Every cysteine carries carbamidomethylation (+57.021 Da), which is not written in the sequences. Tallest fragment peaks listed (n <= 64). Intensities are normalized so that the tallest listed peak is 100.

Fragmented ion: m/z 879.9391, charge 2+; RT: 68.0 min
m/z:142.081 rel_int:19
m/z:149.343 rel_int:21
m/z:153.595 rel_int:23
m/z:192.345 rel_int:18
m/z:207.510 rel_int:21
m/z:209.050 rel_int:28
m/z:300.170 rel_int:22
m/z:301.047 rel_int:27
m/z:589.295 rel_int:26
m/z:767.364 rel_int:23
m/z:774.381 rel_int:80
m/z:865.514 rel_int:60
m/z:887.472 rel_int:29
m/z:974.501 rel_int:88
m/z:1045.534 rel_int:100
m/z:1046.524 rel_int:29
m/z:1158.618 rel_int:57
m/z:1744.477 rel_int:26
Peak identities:
- internal WL, 300.170
- y5, 589.295
- b7-H2O, 767.364
- y7, 774.381
- y8, 887.472
- y9, 974.501
- y10, 1045.534
- y11, 1158.618
Top hit: VADEWLASIGQSQQAR
Assignment confidence: 90%
Calculated monoisotopic mass: 1757.8697 Da; Matched intensity: 61%; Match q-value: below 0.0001; Stretches of unproven order: V1-W5, G10-Q11, S12-R16

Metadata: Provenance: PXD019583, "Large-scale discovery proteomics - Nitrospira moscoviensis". organism=Nitrospira moscoviensis. Recorded for this sample: run type: fraction series; strain: M-1; genome: NZ_CP011801.1; material: cells; medium: NOB mineral salts medium with nitrite; setting: membrane bioreactor, steady state; extract: soluble protein fraction, high pH reversed-phase fractionated; fraction: high pH fraction 8. Digested with trypsin. MS instrument: Q Exactive.